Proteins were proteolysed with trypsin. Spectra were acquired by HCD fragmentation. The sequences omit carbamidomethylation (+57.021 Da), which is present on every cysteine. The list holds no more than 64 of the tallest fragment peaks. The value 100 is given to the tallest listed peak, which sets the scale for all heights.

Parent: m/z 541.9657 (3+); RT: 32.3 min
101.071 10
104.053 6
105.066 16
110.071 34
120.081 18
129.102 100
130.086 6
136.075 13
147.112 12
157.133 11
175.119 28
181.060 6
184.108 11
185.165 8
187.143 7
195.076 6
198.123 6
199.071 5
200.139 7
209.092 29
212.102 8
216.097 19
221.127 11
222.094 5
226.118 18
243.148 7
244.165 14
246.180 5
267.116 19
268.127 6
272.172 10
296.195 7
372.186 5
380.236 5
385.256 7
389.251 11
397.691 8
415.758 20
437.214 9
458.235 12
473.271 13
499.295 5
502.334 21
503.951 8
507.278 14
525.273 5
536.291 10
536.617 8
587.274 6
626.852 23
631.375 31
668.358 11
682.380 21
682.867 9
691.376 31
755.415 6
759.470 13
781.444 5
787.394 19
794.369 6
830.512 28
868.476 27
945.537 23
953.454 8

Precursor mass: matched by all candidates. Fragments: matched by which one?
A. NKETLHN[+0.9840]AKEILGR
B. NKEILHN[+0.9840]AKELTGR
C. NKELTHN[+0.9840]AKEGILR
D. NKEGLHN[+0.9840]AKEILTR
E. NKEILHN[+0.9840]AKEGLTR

The answer is D.

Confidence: confident, 99%
Annotation:
y1: 175.119
y3: 389.251
y4: 502.334
y5: 631.375
y6: 759.470
y6++: 380.236
y7: 830.512
y7++: 415.758
y8: 945.537
y8++: 473.271
y11++: 626.852
y12++: 691.376
y13++: 755.415
y13+++: 503.951
b2: 243.148
b3: 372.186
b7: 794.369
b7++: 397.691
y12-NH3++: 682.867
b2-NH3: 226.118
b5-NH3: 525.273
parent-NH3+++: 536.291
internal-AK: 200.139
internal-EGLH: 437.214
immonium H: 110.071